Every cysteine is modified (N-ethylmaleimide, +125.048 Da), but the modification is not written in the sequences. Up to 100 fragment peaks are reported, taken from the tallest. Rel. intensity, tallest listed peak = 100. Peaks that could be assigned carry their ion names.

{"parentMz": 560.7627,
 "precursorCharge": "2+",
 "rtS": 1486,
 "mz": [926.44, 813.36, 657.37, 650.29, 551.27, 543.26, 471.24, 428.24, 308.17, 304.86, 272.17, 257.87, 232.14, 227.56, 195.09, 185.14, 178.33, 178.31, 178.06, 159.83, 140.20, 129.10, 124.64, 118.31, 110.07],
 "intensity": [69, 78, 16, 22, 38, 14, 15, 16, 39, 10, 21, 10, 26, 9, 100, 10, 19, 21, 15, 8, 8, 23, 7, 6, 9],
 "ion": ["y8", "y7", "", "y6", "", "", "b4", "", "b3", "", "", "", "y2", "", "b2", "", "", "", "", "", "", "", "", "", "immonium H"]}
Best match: GHIYMTAN[Deamidated]GR
Confidence: 80%
Other candidates: none close

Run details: The study covers Yarrowia lipolytica and Rhodotorula toruloides. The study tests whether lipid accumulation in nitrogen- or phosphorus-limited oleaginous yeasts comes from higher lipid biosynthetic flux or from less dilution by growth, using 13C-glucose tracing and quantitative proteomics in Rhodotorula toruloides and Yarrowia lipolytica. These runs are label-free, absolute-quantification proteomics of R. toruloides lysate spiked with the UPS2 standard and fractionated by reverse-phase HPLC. Recorded for this sample: strain: IFO0880; material: cells; method: label-free data-dependent acquisition, Orbitrap Fusion Lumos. Digestion enzyme: trypsin. Fragmentation was carried out by HCD.